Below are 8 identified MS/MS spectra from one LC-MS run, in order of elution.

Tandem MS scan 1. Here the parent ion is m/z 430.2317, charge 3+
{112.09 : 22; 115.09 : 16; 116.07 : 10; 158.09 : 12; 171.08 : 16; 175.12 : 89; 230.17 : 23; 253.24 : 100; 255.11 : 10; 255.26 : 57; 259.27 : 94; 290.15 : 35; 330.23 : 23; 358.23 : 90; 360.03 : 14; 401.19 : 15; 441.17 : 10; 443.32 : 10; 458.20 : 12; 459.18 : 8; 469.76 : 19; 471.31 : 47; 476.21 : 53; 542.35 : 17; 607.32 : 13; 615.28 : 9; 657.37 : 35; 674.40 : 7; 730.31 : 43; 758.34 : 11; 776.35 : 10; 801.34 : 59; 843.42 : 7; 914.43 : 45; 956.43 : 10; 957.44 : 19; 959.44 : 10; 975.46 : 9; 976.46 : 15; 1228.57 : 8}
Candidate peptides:
1) [TMT6plex]-QLADRGEDR (99%)
Ion assignments: 112.09 Imm-R-17, 158.09 y1-17, 175.12 y1, 230.17 intact tag, 290.15 y2, 330.23 a1, 358.23 b1, 443.32 a2, 458.20 y4-18, 459.18 y4-17, 471.31 b2, 476.21 y4, 542.35 b3, 615.28 y5-17, 657.37 b4, 730.31 y6-17, 801.34 y7-17, 914.43 y8-17

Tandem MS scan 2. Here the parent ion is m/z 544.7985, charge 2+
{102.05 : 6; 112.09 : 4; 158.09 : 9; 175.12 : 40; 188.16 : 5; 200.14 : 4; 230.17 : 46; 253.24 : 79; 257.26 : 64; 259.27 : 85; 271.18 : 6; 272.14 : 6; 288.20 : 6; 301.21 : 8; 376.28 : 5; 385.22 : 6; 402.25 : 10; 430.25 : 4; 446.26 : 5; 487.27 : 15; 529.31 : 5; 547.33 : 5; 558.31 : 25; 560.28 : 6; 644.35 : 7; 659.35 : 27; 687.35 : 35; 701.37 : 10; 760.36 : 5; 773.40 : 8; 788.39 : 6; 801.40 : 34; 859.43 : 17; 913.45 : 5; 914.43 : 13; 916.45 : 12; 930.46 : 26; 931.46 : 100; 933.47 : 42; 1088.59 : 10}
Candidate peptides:
1) [TMT6plex]-AEGAENIR (99%)
Ion assignments: 102.05 Imm-E, 112.09 Imm-R-17, 158.09 y1-17, 175.12 y1, 230.17 intact tag, 271.18 y2-17, 288.20 y2, 301.21 b1, 385.22 y3-17, 402.25 y3, 430.25 b2, 487.27 b3, 558.31 b4, 659.35 y6, 687.35 b5, 773.40 a6, 788.39 y7, 801.40 b6, 1088.59 prec

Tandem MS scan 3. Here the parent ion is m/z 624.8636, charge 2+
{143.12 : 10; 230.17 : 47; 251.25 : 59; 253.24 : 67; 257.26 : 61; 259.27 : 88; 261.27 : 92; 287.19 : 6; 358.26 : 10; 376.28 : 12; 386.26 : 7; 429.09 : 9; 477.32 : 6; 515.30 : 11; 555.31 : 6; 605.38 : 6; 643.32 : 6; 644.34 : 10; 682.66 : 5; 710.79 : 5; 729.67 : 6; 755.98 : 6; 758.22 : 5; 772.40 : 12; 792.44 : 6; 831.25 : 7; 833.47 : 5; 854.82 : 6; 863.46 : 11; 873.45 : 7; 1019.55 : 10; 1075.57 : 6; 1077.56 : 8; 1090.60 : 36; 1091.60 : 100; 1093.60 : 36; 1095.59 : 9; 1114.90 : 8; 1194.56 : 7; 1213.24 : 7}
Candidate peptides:
1) [TMT6plex]-GVEEQTK[TMT6plex] (90%)
Ion assignments: 230.17 intact tag, 287.19 b1, 358.26 a2, 376.28 y1, 386.26 b2, 477.32 y2, 515.30 b3, 605.38 y3, 644.34 b4, 772.40 b5, 863.46 y5, 873.45 b6

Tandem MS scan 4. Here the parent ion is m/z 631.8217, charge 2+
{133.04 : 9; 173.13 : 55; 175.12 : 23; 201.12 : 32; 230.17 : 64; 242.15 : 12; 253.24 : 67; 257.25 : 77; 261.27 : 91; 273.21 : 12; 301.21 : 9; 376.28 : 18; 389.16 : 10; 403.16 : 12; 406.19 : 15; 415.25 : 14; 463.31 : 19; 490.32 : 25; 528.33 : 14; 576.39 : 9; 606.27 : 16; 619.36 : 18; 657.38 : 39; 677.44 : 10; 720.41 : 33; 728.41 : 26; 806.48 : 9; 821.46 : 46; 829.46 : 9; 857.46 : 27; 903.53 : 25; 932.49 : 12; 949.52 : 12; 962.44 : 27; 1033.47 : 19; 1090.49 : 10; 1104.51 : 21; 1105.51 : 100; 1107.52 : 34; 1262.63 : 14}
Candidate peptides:
1) [TMT6plex]-ANLEAEC[Carbamidomethyl]AR (99%)
Ion assignments: 133.04 Imm-C(cam), 175.12 y1, 230.17 intact tag, 273.21 a1, 301.21 b1, 389.16 y3-17, 406.19 y3, 415.25 b2, 528.33 b3, 606.27 y5, 657.38 b4, 728.41 b5, 829.46 a6, 857.46 b6, 962.44 y8, 1262.63 prec

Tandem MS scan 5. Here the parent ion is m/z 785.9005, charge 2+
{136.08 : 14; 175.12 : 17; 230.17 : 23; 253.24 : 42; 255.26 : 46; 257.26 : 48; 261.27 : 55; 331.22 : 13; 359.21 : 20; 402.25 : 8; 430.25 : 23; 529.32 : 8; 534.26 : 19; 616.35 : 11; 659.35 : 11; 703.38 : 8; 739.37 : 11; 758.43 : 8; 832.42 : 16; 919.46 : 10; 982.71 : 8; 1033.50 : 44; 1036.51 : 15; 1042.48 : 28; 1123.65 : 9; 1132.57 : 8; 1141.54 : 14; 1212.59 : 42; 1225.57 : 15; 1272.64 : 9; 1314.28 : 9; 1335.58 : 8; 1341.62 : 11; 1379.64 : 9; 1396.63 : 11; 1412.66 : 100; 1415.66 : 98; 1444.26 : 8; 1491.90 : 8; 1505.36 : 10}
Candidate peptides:
1) [TMT6plex]-EAVSSESNVYTR (99%)
Ion assignments: 136.08 Imm-Y, 175.12 y1, 230.17 intact tag, 331.22 a1, 359.21 b1, 402.25 a2, 430.25 b2, 529.32 b3, 616.35 b4, 703.38 b5, 739.37 y6, 832.42 b6, 919.46 b7, 1033.50 b8, 1042.48 y9, 1132.57 b9, 1141.54 y10, 1212.59 y11, 1379.64 b11-17

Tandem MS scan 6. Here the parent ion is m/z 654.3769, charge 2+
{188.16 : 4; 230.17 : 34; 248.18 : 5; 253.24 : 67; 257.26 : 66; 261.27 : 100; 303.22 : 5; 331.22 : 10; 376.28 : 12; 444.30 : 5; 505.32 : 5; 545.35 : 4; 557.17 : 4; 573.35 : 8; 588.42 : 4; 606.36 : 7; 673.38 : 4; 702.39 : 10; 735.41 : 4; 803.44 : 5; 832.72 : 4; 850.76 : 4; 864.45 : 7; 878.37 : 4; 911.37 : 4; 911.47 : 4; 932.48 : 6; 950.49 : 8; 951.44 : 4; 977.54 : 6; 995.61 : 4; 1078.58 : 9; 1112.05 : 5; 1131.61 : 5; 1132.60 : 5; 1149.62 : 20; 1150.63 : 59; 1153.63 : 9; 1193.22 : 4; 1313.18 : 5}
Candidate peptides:
1) [TMT6plex]-TLEETEK[TMT6plex] (99%)
Ion assignments: 230.17 intact tag, 303.22 a1, 331.22 b1, 376.28 y1, 444.30 b2, 505.32 y2, 545.35 a3, 573.35 b3, 606.36 y3, 702.39 b4, 735.41 y4, 803.44 b5, 864.45 y5, 932.48 b6, 977.54 y6

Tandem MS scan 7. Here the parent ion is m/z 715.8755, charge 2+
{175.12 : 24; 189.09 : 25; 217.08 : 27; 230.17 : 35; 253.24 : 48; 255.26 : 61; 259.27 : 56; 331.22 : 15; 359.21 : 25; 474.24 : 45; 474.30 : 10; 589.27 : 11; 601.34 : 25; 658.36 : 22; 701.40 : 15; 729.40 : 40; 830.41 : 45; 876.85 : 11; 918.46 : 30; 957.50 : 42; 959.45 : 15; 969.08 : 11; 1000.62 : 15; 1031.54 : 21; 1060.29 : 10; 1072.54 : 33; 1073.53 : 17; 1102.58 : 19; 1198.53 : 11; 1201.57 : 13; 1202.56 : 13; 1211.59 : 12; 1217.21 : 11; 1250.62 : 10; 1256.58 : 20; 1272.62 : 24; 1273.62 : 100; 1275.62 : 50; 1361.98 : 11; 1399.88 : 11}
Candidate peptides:
1) [TMT6plex]-ELEGALDNANR (99%)
Ion assignments: 175.12 y1, 230.17 intact tag, 331.22 a1, 359.21 b1, 474.24 y4, 589.27 y5, 601.34 b3, 658.36 b4, 701.40 a5, 729.40 b5, 830.41 y8, 957.50 b7, 959.45 y9, 1072.54 y10

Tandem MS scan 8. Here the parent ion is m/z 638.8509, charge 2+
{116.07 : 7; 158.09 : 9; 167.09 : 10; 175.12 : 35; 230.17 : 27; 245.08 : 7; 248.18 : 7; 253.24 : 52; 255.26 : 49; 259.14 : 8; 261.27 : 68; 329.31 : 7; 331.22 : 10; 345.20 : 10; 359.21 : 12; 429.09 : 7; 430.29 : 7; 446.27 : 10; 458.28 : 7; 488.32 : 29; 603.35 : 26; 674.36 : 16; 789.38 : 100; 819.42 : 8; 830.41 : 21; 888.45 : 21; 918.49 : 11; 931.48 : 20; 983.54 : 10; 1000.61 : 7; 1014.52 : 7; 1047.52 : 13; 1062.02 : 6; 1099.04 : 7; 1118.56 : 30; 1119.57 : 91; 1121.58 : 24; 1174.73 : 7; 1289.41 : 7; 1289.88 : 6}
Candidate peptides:
1) [TMT6plex]-EVTDDVLTR (99%)
Ion assignments: 158.09 y1-17, 175.12 y1, 230.17 intact tag, 259.14 y2-17, 331.22 a1, 359.21 b1, 430.29 a2, 458.28 b2, 488.32 y4, 603.35 y5, 674.36 b4, 789.38 b5, 819.42 y7, 888.45 b6, 918.49 y8

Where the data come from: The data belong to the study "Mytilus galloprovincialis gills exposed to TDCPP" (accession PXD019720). Sampled organism(s): Mytilus galloprovincialis. The sample: run type: fraction series; material: gills; mixed conditions: control, solvent control (acetone) and TDCPP 10 µg/L at 7 and 28 days; extract: high pH reversed-phase peptide fraction; fraction: fraction 1. The digesting enzyme was trypsin. Note that the instrument was LTQ Orbitrap Elite.